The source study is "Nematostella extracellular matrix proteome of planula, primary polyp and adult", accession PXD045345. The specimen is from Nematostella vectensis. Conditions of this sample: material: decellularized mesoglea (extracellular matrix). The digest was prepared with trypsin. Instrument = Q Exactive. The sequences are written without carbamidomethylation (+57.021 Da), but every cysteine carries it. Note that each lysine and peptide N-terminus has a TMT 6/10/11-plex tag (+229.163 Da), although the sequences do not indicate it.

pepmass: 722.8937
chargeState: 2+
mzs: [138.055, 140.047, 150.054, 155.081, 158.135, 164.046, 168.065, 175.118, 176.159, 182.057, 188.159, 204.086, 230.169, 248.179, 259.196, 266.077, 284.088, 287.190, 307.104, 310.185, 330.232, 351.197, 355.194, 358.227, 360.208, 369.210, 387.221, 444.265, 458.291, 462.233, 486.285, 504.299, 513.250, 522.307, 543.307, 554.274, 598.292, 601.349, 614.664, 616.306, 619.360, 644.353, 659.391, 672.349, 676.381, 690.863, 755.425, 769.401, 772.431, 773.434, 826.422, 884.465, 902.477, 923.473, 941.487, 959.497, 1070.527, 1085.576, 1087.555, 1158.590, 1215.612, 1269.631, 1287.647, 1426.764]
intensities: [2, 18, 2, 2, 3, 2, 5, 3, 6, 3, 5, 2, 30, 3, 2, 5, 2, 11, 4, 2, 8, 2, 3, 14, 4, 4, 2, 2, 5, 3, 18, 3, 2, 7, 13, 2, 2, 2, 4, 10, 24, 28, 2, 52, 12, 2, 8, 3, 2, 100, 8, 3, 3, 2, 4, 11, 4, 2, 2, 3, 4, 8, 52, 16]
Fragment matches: y1 175.118, whole tag 230.169, a1 330.232, b1 358.227, y6 2+ 387.221, a3 458.291, b3 486.285, b4 543.307, a5 644.353, b5 672.349, y5 676.381, y6-H2O 755.425, b6 769.401, y6 773.434, y7-H2O 884.465, y7 902.477, y8-H2O 941.487, y8 959.497, y10-NH3 1070.527, y10 1087.555
Plausible peptides: {"QAGGEPLRMTR": 0.90}
Mods: only the fixed ones; Formula: C57[13C]4H106N19[15N]O18S; Theoretical neutral mass: 1443.7819 Da; Precursor error: -6.3 ppm; Backbone bonds with an ion: 6 of 10; Protein: Uncharacterized protein (NEMVEDRAFT_v1g240466, A7RT03); Protein positions: 306-316; Species: Nematostella vectensis; Order not shown by the fragments: A2-G3, L7-T10